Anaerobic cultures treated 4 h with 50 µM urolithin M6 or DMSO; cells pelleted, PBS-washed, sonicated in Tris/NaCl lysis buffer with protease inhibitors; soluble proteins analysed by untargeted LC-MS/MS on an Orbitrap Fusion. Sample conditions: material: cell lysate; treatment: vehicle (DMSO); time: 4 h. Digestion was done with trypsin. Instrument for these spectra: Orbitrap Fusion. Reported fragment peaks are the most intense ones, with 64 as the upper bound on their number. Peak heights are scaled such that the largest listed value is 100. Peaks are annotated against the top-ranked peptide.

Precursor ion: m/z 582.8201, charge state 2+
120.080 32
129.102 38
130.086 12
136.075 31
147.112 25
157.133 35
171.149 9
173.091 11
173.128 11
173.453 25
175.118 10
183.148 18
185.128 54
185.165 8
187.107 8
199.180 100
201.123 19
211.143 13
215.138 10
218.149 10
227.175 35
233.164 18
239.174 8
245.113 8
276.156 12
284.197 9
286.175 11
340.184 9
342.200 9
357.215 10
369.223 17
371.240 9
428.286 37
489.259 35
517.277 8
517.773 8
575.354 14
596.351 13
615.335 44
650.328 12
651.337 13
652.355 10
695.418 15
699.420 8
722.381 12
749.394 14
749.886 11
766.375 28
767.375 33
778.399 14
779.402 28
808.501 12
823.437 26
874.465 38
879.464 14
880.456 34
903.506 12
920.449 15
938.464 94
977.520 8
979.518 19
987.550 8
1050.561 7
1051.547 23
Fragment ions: 147.11 -> y1 +K, 218.15 -> y2 +A, 428.29 -> y4 +PL, 575.35 -> y5 +F, 823.44 -> y7 +TM(ox), 938.46 -> y8 +D, 1051.55 -> y9 +L, 227.18 -> b2 +IL, 342.20 -> b3 +D, 129.10 -> y1-H2O, 130.09 -> y1-NH3, 201.12 -> y2-NH3, 874.47 -> y8-CH4SO, 920.45 -> y8-H2O, 987.55 -> y9-CH4SO, 517.28 -> y9-H2O^2, 199.18 -> a2, 120.08 -> Imm-F
Peptide matches:
  ILDTM(ox)FPLAK - 0.99
Molecular formula: C54H89N11O15S
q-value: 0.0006